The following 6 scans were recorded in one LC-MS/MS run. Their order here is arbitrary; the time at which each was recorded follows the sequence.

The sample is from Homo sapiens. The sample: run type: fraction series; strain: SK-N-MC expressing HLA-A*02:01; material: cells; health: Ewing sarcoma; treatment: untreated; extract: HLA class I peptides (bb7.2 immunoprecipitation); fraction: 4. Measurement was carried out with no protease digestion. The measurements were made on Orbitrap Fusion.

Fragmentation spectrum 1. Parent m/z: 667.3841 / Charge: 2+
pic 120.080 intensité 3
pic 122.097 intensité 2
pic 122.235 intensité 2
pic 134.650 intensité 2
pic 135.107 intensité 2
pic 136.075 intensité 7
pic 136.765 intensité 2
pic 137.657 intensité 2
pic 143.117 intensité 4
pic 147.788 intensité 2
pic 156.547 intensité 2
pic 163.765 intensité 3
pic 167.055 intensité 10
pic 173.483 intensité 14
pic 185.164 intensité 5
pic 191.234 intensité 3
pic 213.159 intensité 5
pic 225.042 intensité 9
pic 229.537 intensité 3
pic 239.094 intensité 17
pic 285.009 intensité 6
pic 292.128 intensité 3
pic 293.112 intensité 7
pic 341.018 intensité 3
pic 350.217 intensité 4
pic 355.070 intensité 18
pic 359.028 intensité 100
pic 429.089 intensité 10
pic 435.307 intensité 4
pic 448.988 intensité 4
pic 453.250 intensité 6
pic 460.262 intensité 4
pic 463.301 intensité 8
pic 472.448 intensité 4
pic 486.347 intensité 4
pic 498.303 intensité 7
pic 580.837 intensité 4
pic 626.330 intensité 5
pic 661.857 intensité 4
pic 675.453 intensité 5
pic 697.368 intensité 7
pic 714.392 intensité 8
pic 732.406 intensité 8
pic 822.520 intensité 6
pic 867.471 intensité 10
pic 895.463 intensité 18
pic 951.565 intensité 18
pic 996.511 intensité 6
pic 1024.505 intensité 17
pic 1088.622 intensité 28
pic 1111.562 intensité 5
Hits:
* VLLHVLFEHAVG: 95%
Assignments:
imm F 120.080
a2+ 185.164
b2+ 213.159
a4+ 435.307
b4+ 463.301
b6+ 675.453
b7+ 822.520
b8+ 951.565
b9+ 1088.622
Eluted at 74.8 min

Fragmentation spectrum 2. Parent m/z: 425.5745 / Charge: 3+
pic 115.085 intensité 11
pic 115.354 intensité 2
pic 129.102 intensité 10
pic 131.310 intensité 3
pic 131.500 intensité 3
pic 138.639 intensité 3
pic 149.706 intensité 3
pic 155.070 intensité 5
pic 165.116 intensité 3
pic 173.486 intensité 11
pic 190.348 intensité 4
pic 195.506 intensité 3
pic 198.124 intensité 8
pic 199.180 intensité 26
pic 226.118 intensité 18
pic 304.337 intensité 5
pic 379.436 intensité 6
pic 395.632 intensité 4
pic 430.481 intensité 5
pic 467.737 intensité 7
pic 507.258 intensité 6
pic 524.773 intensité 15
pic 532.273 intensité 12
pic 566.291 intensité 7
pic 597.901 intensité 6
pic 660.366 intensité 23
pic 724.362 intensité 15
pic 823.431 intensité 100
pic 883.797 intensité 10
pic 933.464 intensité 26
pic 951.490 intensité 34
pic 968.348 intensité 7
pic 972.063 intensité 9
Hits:
* LLPQYKEREV: 99%
Assignments:
internal PQ-CO 198.124
a2+ 199.180
internal PQ 226.118
y7-NH3++ 467.737
y8++ 524.773
y4+ 532.273
y5+ 660.366
y6+ 823.431
y7+ 951.490
Eluted at 33.7 min

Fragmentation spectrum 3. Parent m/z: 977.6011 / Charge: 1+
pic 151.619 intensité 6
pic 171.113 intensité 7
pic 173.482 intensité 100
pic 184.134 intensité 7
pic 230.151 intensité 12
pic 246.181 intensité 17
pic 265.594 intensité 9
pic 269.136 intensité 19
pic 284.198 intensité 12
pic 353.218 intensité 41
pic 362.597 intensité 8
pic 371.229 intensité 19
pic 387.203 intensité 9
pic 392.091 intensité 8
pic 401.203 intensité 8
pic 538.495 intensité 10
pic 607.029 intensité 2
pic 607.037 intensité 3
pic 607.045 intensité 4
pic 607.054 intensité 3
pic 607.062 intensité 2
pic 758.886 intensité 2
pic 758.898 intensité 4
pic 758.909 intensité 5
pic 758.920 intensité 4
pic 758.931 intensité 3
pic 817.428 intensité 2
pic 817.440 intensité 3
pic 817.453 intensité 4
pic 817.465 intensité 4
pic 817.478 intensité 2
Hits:
* GLLSIFTKV: 95%
Assignments:
b2+ 171.113
y2+ 246.181
b3+ 284.198
b4-H2O+ 353.218
b4+ 371.229
Eluted at 89.3 min

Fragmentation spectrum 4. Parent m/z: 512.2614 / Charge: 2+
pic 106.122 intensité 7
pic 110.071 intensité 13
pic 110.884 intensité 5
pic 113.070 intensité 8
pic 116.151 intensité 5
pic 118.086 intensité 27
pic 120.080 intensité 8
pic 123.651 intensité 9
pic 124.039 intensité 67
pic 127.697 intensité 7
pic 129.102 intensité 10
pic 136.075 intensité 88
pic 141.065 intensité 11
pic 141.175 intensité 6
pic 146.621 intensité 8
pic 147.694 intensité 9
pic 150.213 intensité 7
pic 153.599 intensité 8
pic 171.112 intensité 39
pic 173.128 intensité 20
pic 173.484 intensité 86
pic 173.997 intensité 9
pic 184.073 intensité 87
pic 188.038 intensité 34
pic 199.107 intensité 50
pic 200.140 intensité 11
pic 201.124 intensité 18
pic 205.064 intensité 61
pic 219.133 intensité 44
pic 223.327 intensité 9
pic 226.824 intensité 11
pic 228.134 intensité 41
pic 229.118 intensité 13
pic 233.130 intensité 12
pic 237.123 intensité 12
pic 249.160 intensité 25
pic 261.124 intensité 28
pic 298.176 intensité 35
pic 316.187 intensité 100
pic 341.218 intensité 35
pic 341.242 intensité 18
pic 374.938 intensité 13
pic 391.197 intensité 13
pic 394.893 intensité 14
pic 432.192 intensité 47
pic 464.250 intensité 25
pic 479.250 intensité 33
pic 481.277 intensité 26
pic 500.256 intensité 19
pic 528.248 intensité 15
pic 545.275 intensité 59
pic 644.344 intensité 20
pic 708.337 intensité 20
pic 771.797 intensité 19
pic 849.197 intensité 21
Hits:
* GM(ox)INIYPTV: 99%
Assignments:
y1+ 118.086
imm Y 136.075
b2-CH4SO+ 141.065
y2-H2O+ 201.124
b2+ 205.064
y2+ 219.133
y3-H2O+ 298.176
y3+ 316.187
internal INI 341.218
internal NIY 391.197
b4+ 432.192
y4+ 479.250
b5-CH4SO+ 481.277
b5-NH3+ 528.248
b5+ 545.275
b6-CH4SO+ 644.344
b6+ 708.337
Eluted at 70.4 min

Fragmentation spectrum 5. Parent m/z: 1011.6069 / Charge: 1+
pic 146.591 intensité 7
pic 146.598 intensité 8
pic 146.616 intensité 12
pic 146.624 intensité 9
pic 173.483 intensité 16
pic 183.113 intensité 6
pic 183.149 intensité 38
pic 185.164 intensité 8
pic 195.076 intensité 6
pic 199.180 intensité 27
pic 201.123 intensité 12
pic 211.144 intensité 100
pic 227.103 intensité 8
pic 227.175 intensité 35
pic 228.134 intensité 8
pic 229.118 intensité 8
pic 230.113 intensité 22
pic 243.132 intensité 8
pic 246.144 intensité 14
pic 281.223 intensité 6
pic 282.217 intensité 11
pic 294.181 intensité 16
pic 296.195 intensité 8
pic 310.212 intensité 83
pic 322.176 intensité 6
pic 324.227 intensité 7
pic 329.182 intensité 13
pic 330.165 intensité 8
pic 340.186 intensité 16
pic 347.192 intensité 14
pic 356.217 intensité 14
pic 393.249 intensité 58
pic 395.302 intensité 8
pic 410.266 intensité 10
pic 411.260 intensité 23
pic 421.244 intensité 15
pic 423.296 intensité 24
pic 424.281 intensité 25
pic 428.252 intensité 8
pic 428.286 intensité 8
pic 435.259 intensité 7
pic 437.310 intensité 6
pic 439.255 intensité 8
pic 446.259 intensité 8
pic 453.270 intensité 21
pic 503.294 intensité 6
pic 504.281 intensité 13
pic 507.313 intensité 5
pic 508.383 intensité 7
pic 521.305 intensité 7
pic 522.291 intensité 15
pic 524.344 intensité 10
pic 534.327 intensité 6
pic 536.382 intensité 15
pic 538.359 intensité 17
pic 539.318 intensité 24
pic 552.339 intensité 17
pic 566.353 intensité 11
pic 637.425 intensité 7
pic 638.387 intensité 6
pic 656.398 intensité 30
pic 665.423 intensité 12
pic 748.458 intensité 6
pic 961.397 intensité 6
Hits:
* LLEPLVTQV: 99%
Assignments:
a2+ 199.180
b2+ 227.175
y2-H2O+ 228.134
y2+ 246.144
internal PLV 310.212
internal LEP-H2O 322.176
y3-H2O+ 329.182
internal LEP 340.186
y3+ 347.192
b3+ 356.217
internal PLVT 411.260
y4-H2O+ 428.252
b4-H2O+ 435.259
internal EPLV 439.255
y4+ 446.259
b4+ 453.270
a5+ 538.359
internal PLVTQ 539.318
b5+ 566.353
a6+ 637.425
y6-H2O+ 638.387
y6+ 656.398
b6+ 665.423
b7-H2O+ 748.458
Eluted at 81.9 min

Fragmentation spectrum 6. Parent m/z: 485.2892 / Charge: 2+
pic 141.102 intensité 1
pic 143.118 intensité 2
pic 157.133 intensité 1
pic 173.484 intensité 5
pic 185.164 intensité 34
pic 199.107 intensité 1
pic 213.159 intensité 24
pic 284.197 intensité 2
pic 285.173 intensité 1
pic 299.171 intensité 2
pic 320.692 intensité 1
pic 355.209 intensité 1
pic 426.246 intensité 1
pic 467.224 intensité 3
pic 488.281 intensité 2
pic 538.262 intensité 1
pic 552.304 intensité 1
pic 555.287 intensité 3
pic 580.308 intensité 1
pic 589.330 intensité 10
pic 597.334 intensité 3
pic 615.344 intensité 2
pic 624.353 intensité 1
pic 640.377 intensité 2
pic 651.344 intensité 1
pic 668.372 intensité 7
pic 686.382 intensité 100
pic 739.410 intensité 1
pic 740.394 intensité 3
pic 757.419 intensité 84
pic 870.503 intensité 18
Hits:
* VLAPTRELA: 99%
Assignments:
a2+ 185.164
internal PT 199.107
b2+ 213.159
b3+ 284.197
internal PTR 355.209
internal APTR 426.246
y4+ 488.281
y5+ 589.330
internal PTREL 597.334
y6-H2O+ 668.372
y6+ 686.382
y7-H2O+ 739.410
y7-NH3+ 740.394
y7+ 757.419
y8+ 870.503
Eluted at 38.1 min